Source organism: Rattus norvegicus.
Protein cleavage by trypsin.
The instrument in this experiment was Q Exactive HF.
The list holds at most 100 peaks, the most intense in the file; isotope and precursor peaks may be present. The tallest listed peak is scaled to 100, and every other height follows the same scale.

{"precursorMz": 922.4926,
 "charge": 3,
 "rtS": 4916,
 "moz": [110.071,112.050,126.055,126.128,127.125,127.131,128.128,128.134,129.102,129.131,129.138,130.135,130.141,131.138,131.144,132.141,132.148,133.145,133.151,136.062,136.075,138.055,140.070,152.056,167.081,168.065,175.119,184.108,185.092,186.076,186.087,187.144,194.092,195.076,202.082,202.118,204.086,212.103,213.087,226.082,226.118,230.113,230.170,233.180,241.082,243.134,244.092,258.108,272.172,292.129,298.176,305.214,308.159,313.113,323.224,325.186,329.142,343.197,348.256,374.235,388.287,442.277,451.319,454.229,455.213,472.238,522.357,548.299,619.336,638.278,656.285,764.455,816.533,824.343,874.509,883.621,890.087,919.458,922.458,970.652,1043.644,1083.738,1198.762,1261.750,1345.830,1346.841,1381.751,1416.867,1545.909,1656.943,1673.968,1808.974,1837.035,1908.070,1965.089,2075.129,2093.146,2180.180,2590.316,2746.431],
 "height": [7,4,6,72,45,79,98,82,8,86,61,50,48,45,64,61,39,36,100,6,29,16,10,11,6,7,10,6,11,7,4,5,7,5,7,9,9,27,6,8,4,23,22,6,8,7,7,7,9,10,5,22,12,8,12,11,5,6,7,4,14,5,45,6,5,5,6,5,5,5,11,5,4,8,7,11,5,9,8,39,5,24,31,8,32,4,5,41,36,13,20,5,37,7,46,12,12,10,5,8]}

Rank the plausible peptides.
QTIENSQGAYQEAFDISK[TMTpro]K[TMTpro]
Reliability: confident
Close rivals: none found

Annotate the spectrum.
133.151 tag reporter, 128.128 tag reporter, 129.131 tag reporter, 128.134 tag reporter, 127.131 tag reporter, 126.128 tag reporter, 131.144 tag reporter, 132.141 tag reporter, 129.138 tag reporter, 130.135 tag reporter, 130.141 tag reporter, 1965.089 y(12), 451.319 y(1), 127.125 tag reporter, 131.138 tag reporter, 1416.867 y(7), 132.148 tag reporter, 970.652 y(3), 1837.035 y(10), 1545.909 y(8), 133.145 tag reporter, 1345.830 y(6), 1198.762 y(5), 136.075 imm. Y, 212.103 b(2)-H2O, 1083.738 y(4), 230.113 b(2), 305.214 cleaved tag, 1673.968 y(9), 1656.943 y(9)-NH3, 2075.129 y(13)-H2O, 2093.146 y(13), 883.621 y(2), 656.285 b(6)-NH3, 325.186 b(3)-H2O, 292.129 int YQ, 2180.180 y(14), 202.118 a(2), 226.082 int EN-H2O, 202.082 int NS, 243.134 int IE, 244.092 int EN, 1908.070 y(11), 258.108 int QE, 454.229 b(4)-H2O, 213.087 b(2)-NH3, 343.197 b(3), 329.142 int QEA, 455.213 b(4)-NH3, 472.238 b(4), 764.455 y(8)-H2O^2, 186.087 int QG, 1346.841 y(6) iso1

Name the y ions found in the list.
y1, y2, y3, y4, y5, y6, y7, y8, y9, y10, y11, y12, y13 and y14.

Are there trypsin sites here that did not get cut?
Number missed: 1, directly after K18.

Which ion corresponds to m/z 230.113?
Assignment for m/z 230.113: b(2), i.e. the first 2 residues (QT), charge 1+.